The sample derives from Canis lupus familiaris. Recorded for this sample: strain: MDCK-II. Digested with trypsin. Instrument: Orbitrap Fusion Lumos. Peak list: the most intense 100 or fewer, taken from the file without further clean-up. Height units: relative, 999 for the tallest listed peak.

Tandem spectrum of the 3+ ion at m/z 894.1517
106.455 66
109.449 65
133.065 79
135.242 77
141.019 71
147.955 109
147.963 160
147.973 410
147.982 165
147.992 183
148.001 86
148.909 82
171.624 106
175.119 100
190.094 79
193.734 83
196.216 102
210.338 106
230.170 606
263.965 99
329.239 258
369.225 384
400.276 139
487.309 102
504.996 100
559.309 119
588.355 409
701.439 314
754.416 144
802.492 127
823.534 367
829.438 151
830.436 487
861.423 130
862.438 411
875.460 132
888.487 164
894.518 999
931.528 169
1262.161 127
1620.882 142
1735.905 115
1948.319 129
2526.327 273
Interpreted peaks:
y1 175.119
tag ion 230.170
b1 329.239
y3 369.225
b2 400.276
b3 487.309
b4 588.355
b5 701.439
b6 802.492
y5 823.534
y18++ 875.460
b7 931.528
y17 1620.882
Leading candidate: [TMT6plex]-VASTLTEEGGGGGGGGGNVAPK[TMT6plex]PPR [high]
Elemental formula: C108[13C]8H192N32[15N]2O38; Mass error: -0.5 ppm; Observed mass: 2679.433 Da; Residues the ladder does not order: G9-A20, P21-K22